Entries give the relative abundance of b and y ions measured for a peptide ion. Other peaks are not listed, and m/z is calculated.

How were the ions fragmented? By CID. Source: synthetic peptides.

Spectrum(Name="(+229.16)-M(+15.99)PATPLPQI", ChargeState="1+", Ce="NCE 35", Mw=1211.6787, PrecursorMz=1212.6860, mz_values=np.array([357.213,377.206,545.295,567.350,646.343,668.398,836.488,856.480,953.533,1081.591]), intensity_values=np.array([8,8,6,15,59,5,75,100,2,18]), assignment=["y3+","b1+","b3+","y5+","b4+","y6+","y8+","b6+","b7+","b8+"])

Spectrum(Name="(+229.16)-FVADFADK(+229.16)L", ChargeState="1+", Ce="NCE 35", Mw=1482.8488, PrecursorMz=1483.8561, mz_values=np.array([476.307,489.360,547.344,604.387,662.371,675.424,809.440,822.492,880.477,937.519,995.504,1008.556,1107.625,1352.761]), intensity_values=np.array([7,46,7,9,52,8,16,79,16,15,100,18,18,88]), assignment=["b2+","y2+","b3+","y3+","b4+","y4+","b5+","y5+","b6+","y6+","b7+","y7+","y8+","b8+"])

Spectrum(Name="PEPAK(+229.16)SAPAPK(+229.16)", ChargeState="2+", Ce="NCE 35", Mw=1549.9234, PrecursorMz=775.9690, mz_values=np.array([376.276,473.328,544.366,578.876,614.395,641.418,662.921,712.456,727.443,752.450,799.488,839.482,910.520,1078.609]), intensity_values=np.array([2,19,1,4,1,14,100,9,8,10,7,4,11,10]), assignment=["y1+","y2+","y3+","y7++","y8++","y4+","y9++","y5+","y10++","b5+","y6+","b6+","b7+","b9+"])